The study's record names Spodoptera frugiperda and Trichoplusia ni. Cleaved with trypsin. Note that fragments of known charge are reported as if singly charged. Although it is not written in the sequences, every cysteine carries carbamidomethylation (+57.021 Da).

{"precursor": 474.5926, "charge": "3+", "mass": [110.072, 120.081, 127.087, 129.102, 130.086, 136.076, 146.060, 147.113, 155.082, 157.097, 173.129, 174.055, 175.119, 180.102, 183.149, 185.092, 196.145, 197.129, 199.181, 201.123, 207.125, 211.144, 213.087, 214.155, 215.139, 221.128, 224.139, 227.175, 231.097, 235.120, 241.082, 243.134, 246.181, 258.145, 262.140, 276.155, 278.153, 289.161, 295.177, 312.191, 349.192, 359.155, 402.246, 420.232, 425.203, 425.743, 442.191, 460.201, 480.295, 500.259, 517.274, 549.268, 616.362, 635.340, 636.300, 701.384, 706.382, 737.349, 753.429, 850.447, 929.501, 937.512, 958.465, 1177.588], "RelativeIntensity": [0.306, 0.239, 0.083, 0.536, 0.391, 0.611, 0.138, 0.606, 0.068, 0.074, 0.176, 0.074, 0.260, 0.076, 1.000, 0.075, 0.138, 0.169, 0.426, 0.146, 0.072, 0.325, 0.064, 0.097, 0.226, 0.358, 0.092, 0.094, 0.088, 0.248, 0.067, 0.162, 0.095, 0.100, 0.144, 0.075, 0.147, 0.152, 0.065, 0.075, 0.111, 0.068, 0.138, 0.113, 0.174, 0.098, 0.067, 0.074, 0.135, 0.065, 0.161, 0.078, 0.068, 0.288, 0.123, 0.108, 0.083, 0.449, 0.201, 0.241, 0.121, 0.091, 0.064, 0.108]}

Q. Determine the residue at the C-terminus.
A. Lysine [K].

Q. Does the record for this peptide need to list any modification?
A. No.

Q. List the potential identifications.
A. ILEESPHVQLEK 0.99

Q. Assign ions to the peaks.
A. 110.072 is imm H | 129.102 is y1-18 | 130.086 is y1-17 | 147.113 is y1 | 199.181 is a2 | 227.175 is b2 | 258.145 is y2-18 | 276.155 is y2 | 425.743 is y7^2 | 517.274 is b9^2 | 616.362 is y5 | 753.429 is y6 | 937.512 is y8 | 1177.588 is y10-18

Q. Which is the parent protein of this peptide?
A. Protein FAN (LOC118273098, A0A9R0ENI6, Spodoptera frugiperda), residues 259 to 270 (not unique: other genes encoding it, 1).

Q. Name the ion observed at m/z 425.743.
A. m/z 425.743 is due to y7^2, that is, the last 7 residues (PHVQLEK), charge 2+.

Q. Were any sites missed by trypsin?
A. The peptide contains none.